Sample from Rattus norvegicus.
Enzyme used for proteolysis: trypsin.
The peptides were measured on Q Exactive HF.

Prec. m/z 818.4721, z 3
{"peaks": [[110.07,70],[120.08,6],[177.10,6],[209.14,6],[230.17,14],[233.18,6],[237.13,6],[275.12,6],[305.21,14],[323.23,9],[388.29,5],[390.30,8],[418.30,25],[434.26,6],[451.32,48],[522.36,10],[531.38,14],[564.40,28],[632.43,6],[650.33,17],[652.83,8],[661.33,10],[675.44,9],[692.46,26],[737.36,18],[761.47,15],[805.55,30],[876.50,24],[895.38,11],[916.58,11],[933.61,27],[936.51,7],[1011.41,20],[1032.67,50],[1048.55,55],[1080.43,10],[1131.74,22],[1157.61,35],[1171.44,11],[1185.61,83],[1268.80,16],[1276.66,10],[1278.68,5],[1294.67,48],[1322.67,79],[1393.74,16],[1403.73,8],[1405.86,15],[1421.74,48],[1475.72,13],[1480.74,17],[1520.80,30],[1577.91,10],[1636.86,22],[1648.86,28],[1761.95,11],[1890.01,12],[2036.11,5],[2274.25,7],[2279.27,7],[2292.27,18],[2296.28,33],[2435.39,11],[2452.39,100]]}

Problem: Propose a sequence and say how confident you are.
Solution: (+304.21)-IITEN(+0.98)GDHHVVQLQLK(+304.21)
Estimated probability: 0.99

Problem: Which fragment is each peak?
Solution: 451.32 y1, 564.40 y2, 692.46 y3, 805.55 y4, 933.61 y5, 1032.67 y6, 1131.74 y7, 1268.80 y8, 1405.86 y9, 1577.91 y11, 2036.11 y15, 418.30 b1, 531.38 b2, 632.43 b3, 761.47 b4, 876.50 b5, 1048.55 b7, 1185.61 b8, 1322.67 b9, 1421.74 b10, 1520.80 b11, 1648.86 b12, 1761.95 b13, 1890.01 b14, 675.44 y3-NH3, 916.58 y5-NH3, 652.83 b9-H2O²⁺, 1403.73 b10-H2O, 390.30 a1, 1157.61 a8, 1294.67 a9, 1393.74 a10, 209.14 internal-HV-CO, 237.13 internal-HV, 275.12 internal-HH, 110.07 imm H, 305.21 cleaved tag